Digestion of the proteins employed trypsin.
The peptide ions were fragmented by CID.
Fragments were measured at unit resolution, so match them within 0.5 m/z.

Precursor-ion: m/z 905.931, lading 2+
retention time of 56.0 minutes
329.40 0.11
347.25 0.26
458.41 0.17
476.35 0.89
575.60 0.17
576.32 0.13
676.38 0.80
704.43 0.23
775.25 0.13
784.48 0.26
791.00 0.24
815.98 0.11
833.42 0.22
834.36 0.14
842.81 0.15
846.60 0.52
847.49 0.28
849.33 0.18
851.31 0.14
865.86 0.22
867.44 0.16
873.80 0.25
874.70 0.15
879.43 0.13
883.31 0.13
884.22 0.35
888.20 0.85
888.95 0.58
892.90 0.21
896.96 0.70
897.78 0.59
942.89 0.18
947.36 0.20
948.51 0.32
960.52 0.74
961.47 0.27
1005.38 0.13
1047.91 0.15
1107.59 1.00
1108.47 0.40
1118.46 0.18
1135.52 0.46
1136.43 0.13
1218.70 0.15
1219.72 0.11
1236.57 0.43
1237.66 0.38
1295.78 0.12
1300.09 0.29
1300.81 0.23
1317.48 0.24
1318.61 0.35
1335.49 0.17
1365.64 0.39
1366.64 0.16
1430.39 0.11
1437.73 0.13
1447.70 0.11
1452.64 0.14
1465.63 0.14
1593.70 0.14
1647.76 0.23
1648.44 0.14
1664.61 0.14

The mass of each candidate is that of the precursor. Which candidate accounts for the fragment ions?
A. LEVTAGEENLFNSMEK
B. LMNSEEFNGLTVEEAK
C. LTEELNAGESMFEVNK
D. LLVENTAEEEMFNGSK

It's B: LMNSEEFNGLTVEEAK.

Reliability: confident
Peaks accounted for:
347.25 y3
476.35 y4
676.38 y6
704.43 b6
833.42 b7-H2O
846.60 y8
847.49 y8 isotope
849.33 y15 2+
851.31 b7
896.96 prec-H2O 2+
947.36 b8-H2O
960.52 y9
961.47 y9 isotope
1005.38 b9-NH3
1107.59 y10
1108.47 y10 isotope
1118.46 b10-NH3
1135.52 b10
1136.43 b10 isotope
1218.70 y11-H2O or b11-H2O
1236.57 y11 or b11
1318.61 b12-NH3
1365.64 y12
1366.64 y12 isotope
1447.70 b13-NH3
1452.64 y13
1593.70 b14
1647.76 b15-NH3